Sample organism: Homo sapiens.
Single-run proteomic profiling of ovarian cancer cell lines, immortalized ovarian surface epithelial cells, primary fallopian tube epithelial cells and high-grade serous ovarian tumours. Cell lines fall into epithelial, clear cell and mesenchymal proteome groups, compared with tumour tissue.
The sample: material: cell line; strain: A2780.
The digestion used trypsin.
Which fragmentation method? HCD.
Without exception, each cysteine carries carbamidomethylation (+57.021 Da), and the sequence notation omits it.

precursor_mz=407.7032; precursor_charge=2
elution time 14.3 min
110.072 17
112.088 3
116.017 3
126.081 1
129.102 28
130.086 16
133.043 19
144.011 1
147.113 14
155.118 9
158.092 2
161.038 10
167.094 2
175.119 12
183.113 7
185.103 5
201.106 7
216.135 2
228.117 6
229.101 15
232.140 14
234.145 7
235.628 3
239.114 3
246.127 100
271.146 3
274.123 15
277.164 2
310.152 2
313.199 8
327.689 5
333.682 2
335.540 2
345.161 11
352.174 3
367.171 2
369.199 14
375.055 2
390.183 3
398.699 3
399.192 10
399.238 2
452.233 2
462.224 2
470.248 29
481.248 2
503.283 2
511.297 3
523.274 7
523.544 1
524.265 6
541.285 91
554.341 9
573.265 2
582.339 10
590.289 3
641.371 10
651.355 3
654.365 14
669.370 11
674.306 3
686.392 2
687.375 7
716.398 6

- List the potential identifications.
  CLATHGR (0.99)

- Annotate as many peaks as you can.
  imm H	110.072
imm R-NH3	112.088
a1	133.043
y1-NH3	158.092
y1	175.119
y2	232.140
y4^2	235.628
int. TH	239.114
a2	246.127
y5^2	271.146
b2	274.123
int. ATH	310.152
y6^2	327.689
b3	345.161
y3-NH3	352.174
int. ATHG	367.171
y3	369.199
parent-H2O^2	398.699
parent-NH3^2	399.192
y4-H2O	452.233
y4	470.248
y5-H2O	523.274
y5-NH3	524.265
y5	541.285
y6	654.365

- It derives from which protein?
  Fatty acid synthase (FASN, P49327), residues 1759 to 1765.

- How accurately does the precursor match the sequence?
  A theoretical m/z of 407.7031 puts the error at +0.4 ppm.

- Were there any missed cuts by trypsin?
  No site was missed.

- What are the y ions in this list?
  y1, y2, y3, y4, y5 and y6.